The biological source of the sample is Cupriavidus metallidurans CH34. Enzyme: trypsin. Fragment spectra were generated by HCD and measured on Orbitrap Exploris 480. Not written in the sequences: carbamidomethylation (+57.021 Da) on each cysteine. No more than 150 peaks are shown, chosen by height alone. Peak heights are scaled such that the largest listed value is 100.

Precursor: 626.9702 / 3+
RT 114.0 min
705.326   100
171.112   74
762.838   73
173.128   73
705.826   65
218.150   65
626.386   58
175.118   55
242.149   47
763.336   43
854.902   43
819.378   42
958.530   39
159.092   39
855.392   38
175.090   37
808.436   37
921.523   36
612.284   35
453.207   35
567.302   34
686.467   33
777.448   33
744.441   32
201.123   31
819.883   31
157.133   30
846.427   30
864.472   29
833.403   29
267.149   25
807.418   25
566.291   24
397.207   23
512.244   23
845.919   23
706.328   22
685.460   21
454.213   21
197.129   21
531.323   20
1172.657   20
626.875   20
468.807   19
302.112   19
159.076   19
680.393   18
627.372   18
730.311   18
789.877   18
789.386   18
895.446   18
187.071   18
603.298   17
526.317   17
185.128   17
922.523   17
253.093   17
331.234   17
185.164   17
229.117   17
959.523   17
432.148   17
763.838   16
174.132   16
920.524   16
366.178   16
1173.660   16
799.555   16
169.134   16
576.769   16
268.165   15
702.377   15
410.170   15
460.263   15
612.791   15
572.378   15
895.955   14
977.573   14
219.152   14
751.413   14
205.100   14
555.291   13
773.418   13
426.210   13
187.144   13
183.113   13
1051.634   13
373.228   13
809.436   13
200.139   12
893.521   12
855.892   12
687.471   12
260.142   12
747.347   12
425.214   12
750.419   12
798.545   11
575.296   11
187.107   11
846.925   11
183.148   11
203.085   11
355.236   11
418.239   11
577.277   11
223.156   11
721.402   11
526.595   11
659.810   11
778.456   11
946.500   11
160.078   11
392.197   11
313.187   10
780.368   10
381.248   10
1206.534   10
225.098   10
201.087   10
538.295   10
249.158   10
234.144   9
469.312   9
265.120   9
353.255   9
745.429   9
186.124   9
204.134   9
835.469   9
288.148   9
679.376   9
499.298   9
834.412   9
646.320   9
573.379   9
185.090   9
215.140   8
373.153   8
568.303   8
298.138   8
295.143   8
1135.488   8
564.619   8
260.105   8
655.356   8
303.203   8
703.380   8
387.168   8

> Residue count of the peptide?
16 amino acid residues.

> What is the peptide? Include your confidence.
GLALDWAEYIGDDRER
Match confidence: secure

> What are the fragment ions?
705.326 y11++, 171.112 b2, 762.838 y12++, 705.826 y11++ M+1, 175.118 y1, 242.149 b3, 763.336 y12++ M+1, 854.902 y14++, 819.378 y13++, 159.092 immonium W, 612.284 y10++, 819.883 y13++ M+1, 512.244 y8++, 706.328 y11++ M+2, 730.311 y6-NH3, 763.838 y12++ M+2, 576.769 y9++, 460.263 y3, 612.791 y10++ M+1, 747.347 y6, 575.296 y4, 355.236 b4, 1206.534 y10-NH3, 288.148 y4++, 373.153 int. DWA, 1135.488 y9-NH3, 387.168 int. WAE
Probably mixed in: FFDVNVLSGVR (2+), giving 295.143 b2, 410.170 b3, 418.239 y4, 531.323 y5, 958.530 y9